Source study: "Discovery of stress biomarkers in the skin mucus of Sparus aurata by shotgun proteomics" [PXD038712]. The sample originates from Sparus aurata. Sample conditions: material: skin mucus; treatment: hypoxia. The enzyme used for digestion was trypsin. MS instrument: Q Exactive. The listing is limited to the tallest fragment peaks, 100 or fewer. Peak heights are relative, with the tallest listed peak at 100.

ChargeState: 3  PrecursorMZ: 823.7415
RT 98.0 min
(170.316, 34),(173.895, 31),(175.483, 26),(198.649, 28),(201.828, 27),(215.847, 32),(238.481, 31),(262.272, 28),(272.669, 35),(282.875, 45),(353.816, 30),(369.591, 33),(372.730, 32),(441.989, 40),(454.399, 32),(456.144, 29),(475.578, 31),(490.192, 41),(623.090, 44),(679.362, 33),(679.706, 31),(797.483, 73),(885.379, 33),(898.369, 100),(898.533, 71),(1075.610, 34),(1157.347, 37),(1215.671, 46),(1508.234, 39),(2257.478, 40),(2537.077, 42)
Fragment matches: 898.37 = y7, 797.48 = b7, 898.53 = b8 +T, 1215.67 = b11 +PGY, 885.38 = y16-18^2, 490.19 = int PGYGD
Peptide: LRLTVVDTPGYGDAINSQDC(cam)FK
Conf.: uncertain, 60%
Precursor neutral mass: 2468.203 Da